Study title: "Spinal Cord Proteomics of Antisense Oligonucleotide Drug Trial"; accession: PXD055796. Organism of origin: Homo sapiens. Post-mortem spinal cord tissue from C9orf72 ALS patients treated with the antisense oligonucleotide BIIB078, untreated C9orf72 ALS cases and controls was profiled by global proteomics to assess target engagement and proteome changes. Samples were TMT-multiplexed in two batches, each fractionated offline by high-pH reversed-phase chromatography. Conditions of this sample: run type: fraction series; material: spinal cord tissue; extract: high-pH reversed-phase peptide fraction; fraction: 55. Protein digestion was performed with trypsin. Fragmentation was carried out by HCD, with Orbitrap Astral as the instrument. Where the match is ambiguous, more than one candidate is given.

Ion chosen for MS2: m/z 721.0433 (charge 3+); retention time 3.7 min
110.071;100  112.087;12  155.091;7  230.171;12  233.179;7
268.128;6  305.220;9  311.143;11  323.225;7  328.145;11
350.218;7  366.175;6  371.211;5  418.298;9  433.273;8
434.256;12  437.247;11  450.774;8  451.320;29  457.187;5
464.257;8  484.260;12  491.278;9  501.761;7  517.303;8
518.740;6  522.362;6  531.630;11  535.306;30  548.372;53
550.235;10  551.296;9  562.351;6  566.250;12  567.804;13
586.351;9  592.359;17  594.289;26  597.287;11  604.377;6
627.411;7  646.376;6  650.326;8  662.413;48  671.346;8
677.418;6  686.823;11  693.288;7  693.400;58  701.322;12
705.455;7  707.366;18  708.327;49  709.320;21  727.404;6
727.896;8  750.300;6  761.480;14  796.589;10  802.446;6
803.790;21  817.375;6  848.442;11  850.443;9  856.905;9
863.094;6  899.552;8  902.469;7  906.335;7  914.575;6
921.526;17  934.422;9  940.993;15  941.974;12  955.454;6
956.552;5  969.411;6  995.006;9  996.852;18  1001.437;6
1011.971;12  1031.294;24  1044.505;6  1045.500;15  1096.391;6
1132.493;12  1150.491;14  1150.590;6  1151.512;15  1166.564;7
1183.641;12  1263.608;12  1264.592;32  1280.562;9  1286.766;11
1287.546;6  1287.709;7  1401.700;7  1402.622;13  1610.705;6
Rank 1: (tmtpro)-C(cam)ENPETDLHVNPK(tmtpro), probability 98%
Modifications: a TMTpro tag on the N-terminus, carbamidomethylation on C1 and a TMTpro tag on K13 | Calculated mass: 2160.1130 Da | Precursor error: -2.3 ppm | Explained intensity: 30% | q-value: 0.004 | Precursor neutral mass: 2160.108 Da | Order not fixed by the main ion series: C1-E2, P4-E5, T6-D7, L8-H9
Annotation: imm(H) at 110.07; int. LHV at 350.22; int. DLH at 366.18; a1 at 437.25; y1 at 451.32; int. LHVN at 464.26; y2 at 548.37; b2 at 594.29; y3 at 662.41; b3 at 708.33; y10(2+) at 727.40; y4 at 761.48; b5 at 934.42; b7-H2O at 1132.49; b7 at 1150.49